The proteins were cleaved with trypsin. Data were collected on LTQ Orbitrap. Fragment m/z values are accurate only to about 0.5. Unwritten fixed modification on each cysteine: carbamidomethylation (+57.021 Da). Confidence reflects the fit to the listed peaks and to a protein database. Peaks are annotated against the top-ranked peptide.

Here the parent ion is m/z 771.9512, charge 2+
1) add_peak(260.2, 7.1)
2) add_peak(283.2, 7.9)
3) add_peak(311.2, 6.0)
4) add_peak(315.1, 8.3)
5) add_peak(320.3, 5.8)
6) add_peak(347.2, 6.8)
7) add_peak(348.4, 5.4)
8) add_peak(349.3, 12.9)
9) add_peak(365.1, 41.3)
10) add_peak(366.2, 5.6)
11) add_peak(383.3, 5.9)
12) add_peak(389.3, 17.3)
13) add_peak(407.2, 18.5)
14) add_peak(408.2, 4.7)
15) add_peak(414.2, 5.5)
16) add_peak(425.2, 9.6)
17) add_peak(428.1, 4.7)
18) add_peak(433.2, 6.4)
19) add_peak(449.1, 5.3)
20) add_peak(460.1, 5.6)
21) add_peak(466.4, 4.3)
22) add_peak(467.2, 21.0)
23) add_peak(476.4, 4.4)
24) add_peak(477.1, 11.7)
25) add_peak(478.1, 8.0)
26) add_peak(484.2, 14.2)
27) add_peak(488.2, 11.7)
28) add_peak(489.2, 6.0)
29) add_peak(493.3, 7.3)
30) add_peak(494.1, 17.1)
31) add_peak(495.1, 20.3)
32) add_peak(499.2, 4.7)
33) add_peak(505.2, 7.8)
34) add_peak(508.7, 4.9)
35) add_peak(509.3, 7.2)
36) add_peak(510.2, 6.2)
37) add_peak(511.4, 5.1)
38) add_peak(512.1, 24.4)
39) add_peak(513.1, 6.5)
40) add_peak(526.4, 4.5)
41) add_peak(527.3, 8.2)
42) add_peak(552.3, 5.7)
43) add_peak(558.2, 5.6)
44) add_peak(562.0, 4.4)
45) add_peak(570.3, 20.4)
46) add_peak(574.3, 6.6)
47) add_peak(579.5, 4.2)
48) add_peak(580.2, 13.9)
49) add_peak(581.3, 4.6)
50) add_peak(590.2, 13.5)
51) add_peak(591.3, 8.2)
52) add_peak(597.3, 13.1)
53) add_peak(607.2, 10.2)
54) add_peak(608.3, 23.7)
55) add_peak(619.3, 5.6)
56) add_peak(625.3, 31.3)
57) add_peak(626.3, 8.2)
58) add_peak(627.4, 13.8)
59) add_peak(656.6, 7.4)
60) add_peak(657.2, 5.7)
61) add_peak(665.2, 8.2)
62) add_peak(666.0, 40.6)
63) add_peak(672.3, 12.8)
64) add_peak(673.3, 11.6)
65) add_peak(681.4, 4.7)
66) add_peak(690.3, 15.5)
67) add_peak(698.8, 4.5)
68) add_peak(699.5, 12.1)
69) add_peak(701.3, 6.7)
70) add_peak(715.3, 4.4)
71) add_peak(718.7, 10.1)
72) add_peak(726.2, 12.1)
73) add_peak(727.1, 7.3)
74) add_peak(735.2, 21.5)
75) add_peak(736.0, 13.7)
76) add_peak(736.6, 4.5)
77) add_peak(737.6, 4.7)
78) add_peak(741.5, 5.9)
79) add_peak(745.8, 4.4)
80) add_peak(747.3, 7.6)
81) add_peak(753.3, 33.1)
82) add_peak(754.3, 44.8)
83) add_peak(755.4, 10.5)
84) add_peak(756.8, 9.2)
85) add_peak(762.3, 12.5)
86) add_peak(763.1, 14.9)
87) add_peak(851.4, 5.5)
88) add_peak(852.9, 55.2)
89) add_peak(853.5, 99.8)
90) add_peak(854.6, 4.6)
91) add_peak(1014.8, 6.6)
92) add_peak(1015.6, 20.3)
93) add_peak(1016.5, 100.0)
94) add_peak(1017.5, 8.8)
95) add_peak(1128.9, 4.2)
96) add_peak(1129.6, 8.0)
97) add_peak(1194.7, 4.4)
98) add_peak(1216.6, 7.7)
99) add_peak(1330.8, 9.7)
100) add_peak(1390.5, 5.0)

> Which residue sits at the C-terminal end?
Lysine (K)

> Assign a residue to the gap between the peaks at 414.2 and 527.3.
It works out to 113.1, which fits leucine or isoleucine (L/I) (residue mass 113.1).

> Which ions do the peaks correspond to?
  349.3 y3
  570.3 y5
  627.4 y6
  853.5 y8
  1016.5 y9
  508.7 y9^2+
  1129.6 y10
  1216.6 y11
  1330.8 y12
  666.0 y12^2+
  414.2 b4
  527.3 b5
  690.3 b6
  1194.7 b11
  466.4 y4-NH3
  552.3 y5-H2O
  509.3 b5-H2O
  672.3 b6-H2O
  499.2 a5
  763.1 prec-H2O^2+
  854.6 y8 M+1
  1017.5 y9 M+1

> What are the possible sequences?
1. LVNSLYPEGSK[Label:13C(6)]PVK[Label:13C(6)], probability 99%

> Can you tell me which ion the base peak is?
Ion y9 is the peak at m/z 1016.5: the last 9 residues (YPEGSKPVK), charge 1+.